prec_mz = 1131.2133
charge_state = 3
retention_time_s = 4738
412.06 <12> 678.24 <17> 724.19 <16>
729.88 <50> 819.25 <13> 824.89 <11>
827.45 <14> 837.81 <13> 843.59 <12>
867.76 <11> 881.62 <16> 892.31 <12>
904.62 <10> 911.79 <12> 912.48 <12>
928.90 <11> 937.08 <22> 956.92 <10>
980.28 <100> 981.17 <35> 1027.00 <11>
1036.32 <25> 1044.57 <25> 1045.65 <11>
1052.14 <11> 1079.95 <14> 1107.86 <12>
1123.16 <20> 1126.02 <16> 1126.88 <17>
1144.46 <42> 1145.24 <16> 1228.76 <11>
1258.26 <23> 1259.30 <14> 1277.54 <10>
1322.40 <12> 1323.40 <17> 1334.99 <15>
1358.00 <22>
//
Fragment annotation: {"724.19": "y12²⁺", "867.76": "y15²⁺", "980.28": "y17²⁺", "1079.95": "y19²⁺", "1144.46": "y20²⁺", "1322.40": "y23²⁺", "1358.00": "y24²⁺", "678.24": "b7"}
Proposed sequence: SASSESEAENLEAQPQSTVRPEEIPPIPENR
Match confidence: 90%
Also possible: n/a
Modifications: none | Elemental formula: C141H227N41O56 | Calculated monoisotopic mass: 3390.6175 Da | Bond coverage: 7 of 30 | Species: Homo sapiens

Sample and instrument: organism=Homo sapiens. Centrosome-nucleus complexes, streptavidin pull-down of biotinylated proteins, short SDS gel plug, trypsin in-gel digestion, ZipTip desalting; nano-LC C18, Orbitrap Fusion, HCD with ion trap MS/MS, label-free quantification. Experimental condition: strain: HEK293 Flp-In T-REx; material: centrosome-nucleus complexes; extract: streptavidin pull-down (BioID). The sample was digested using trypsin. The instrument was Orbitrap Fusion, and the fragmentation method was CID. Expect fragment mass errors of up to 0.5 m/z.